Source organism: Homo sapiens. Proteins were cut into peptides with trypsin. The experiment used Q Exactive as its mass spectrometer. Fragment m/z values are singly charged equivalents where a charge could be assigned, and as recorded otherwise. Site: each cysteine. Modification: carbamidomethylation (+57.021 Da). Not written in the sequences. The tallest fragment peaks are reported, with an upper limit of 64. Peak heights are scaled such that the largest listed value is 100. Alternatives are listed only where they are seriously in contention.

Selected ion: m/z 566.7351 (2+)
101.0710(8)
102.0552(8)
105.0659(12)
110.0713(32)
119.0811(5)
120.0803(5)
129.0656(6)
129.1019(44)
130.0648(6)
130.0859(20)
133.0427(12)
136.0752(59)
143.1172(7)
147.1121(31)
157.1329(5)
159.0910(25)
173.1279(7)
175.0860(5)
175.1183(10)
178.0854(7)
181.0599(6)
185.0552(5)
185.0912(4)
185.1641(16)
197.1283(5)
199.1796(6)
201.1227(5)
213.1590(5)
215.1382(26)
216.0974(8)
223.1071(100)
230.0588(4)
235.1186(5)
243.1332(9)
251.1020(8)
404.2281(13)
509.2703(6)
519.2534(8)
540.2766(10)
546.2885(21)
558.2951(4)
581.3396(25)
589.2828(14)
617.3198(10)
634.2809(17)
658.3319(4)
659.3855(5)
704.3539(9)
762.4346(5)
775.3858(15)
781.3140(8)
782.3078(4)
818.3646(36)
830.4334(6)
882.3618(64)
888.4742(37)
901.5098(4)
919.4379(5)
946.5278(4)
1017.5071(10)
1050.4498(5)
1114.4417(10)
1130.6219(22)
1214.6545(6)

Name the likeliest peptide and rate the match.
SYTM(+15.99)DDAWK
Confidence: 99%
Other possibilities: none close

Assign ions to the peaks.
147.1121,y1
404.2281,y3
519.2534,y4
634.2809,y5
781.3140,y6
882.3618,y7
251.1020,b2
129.1019,y1-H2O
130.0859,y1-NH3
818.3646,y7-CH4SO
223.1071,a2
136.0752,imm. Y
159.0910,imm. W

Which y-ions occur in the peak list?
y1, y3, y4, y5, y6 and y7.